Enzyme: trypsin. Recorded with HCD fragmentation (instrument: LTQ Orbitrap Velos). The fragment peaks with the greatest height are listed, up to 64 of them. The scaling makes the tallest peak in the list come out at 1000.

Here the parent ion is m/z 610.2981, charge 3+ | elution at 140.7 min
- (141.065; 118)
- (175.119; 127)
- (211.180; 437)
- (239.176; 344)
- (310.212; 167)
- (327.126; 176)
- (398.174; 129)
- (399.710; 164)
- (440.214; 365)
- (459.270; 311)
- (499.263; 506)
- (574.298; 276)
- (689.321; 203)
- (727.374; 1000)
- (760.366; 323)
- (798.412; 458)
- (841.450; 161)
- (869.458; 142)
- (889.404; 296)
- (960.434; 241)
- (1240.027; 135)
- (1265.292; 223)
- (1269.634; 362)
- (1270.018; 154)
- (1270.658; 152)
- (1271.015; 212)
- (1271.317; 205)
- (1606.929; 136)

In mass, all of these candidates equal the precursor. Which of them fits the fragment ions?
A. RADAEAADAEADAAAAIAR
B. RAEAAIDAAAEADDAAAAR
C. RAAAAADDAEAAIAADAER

Option B.

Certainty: 0.99
Interpreted peaks:
175.12 → y1
459.27 → y5
574.30 → y6
689.32 → y7
760.37 → y8
889.40 → y9
960.43 → y10
499.26 → b5
727.37 → b7
798.41 → b8
399.71 → b8^2
869.46 → b9
841.45 → a9